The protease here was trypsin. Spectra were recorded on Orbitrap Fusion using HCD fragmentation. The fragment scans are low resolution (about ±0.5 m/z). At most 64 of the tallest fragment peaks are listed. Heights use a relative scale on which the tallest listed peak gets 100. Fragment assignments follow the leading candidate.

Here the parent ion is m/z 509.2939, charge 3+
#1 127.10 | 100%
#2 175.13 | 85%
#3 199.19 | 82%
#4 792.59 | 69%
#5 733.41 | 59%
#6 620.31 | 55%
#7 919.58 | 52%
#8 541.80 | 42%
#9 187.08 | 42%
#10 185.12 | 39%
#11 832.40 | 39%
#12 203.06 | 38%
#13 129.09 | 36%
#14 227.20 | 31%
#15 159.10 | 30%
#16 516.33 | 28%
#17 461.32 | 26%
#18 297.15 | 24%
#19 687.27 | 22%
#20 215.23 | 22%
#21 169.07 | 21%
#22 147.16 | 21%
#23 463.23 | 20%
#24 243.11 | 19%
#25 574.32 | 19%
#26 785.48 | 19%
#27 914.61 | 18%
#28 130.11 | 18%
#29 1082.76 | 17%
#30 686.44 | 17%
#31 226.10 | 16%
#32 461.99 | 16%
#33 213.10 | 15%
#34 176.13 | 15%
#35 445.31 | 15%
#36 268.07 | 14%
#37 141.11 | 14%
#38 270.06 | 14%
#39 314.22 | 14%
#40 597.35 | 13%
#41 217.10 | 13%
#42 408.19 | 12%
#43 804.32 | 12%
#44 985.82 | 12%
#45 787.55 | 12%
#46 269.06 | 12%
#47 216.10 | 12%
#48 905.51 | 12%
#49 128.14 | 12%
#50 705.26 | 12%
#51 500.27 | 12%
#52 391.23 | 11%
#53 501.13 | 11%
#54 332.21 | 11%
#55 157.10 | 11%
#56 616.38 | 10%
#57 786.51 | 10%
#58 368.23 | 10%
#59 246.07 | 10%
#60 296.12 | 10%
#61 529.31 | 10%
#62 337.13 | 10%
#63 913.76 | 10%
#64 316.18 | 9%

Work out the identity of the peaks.
147.16 [y1], 445.31 [y4], 516.33 [y5], 686.44 [y7], 785.48 [y8], 913.76 [y10], 203.06 [b2], 316.18 [b3], 129.09 [y1-H2O], 185.12 [b2-H2O], 175.13 [a2], 786.51 [y8 isotope]

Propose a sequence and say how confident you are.
AMLEPAGAVAVAGLKK
ID confidence: confident, 99%
Close rivals: n/a

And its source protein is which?
Threonine dehydratase (AB1Y20_008456, A0AB34IQD1), residues 349 to 364.